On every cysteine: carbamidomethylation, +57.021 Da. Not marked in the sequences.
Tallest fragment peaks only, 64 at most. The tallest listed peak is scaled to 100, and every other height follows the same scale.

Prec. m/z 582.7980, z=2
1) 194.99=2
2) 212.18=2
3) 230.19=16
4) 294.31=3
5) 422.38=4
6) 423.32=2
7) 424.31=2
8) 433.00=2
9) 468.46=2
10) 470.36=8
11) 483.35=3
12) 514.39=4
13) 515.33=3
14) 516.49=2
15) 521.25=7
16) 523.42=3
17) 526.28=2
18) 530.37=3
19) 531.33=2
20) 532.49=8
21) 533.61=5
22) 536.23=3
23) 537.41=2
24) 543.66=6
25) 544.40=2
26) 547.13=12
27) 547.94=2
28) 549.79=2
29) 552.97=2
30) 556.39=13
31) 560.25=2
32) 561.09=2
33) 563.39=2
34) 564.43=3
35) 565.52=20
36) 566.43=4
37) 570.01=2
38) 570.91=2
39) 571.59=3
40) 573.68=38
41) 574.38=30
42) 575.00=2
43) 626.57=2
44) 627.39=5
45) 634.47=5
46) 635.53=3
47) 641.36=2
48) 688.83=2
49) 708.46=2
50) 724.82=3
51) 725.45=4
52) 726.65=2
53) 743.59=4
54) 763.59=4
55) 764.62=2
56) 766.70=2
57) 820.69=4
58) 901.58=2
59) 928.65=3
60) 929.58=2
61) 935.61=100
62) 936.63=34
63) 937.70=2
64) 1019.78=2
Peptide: TQN(deam)GEIVQFK (99%)
Formula: C51H81N13O18; Explained intensity: 56%; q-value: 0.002; Species: Mus musculus; Neutral mass: 1163.581 Da
Interpreted peaks: 212.18 (b2-H2O), 230.19 (b2), 294.31 (y2), 422.38 (y3), 468.46 (y8++), 531.33 (b5), 532.49 (y9++), 573.68 (precursor-H2O++), 627.39 (b6-NH3), 634.47 (y5), 725.45 (b7-H2O), 726.65 (b7-H2O iso1), 743.59 (b7), 763.59 (y6), 764.62 (y6 iso1), 820.69 (y7), 935.61 (y8), 936.63 (y8 iso1)

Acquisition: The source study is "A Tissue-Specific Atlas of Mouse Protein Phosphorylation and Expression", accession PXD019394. The analysed material came from Mus musculus. Sample conditions: run type: fraction series; material: brain; extract: whole proteome, in-gel tryptic digest; fraction: 4. Digestion protease: trypsin. Measured on LTQ Orbitrap (CID). Low-resolution MS/MS; allow 0.5 m/z on fragment masses.